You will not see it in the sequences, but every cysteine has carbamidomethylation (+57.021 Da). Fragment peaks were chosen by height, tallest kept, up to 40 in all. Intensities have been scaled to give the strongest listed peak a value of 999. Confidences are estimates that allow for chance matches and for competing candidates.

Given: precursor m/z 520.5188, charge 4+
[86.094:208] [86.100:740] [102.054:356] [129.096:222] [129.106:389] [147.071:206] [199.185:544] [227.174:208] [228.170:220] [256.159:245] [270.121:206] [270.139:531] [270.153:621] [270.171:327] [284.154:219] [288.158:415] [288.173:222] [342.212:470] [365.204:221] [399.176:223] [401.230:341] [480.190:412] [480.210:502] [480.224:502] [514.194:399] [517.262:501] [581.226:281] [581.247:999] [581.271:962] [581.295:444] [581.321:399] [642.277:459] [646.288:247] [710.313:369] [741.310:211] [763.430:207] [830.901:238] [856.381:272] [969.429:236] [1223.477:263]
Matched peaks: 480.210 is y4; 581.271 is y5; 710.313 is y6; 1223.477 is y10; 288.158 is b3; 401.230 is b4; 129.106 is y1-H2O; 517.262 is y5-CH4SO; 830.901 is y14-H2O(2+); 270.139 is b3-H2O; 147.071 is a2; 514.194 is int PWDD; 86.094 is imm. L/I; 102.054 is imm. E
Peptide candidates:
1. SSILLDVKPWDDETDM[Oxidation]AK: very likely
Modified residues: oxidation on M16; Calculated mass: 2077.9878 Da; Intensity explained: 38%; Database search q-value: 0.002

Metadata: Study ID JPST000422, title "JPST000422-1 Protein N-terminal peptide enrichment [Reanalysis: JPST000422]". Recorded for this sample: run type: fraction series; organism: Homo sapiens; strain: HEK293T; material: cells; extract: TrypN digest, SCX salt gradient fractionation; fraction: SCX fraction 26. Protease used: trypsin. For these measurements the instrument was Orbitrap Fusion Lumos.